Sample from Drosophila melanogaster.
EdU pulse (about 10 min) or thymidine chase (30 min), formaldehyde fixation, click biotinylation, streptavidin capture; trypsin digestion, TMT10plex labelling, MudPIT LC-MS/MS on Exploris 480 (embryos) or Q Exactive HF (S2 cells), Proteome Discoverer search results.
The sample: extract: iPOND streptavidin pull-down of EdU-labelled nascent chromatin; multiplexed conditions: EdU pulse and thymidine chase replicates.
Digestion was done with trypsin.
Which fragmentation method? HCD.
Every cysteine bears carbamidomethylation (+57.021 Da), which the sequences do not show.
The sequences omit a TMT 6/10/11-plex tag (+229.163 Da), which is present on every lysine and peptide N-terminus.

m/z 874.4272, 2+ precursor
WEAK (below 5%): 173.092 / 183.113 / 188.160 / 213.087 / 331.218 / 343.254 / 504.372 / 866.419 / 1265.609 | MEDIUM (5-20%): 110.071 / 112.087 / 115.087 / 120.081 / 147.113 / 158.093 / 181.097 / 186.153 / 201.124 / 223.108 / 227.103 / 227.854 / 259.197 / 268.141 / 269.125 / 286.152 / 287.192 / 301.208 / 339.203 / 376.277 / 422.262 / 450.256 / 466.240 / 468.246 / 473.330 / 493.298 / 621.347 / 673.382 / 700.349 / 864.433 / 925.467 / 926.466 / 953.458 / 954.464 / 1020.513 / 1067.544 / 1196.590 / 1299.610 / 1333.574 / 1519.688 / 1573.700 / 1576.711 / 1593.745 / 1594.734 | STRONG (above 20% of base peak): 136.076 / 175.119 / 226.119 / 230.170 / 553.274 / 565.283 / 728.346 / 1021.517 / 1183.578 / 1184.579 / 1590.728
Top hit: GYDYPQLESYQR [99%]
Elemental formula: C76[13C]4H115N18[15N]O25
Mass error: -1.0 ppm
Backbone bonds with an ion: 8 of 11
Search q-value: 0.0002
Source protein: Mitochondrial ribosomal protein L48, isoform A (mRpL48, Q9VQ35)
Measured neutral mass: 1746.840 Da
Order not shown by the fragments: P5-Q6, L7-E8, Y10-Q11
Annotated peaks:
m/z 175.119: y1
m/z 466.240: y3
m/z 553.274: y4
m/z 1020.513: y8
m/z 1183.578: y9
m/z 287.192: b1
m/z 450.256: b2
m/z 565.283: b3
m/z 728.346: b4
m/z 953.458: b6
m/z 158.093: y1-17
m/z 286.152: y2-17
m/z 259.197: a1
m/z 422.262: a2
m/z 700.349: a4
m/z 925.467: a6
m/z 226.119: internal PQ
m/z 339.203: internal PQL
m/z 468.246: internal PQLE
m/z 112.087: imm R-17
m/z 136.076: imm Y
m/z 230.170: cleaved tag
m/z 954.464: b6 isotope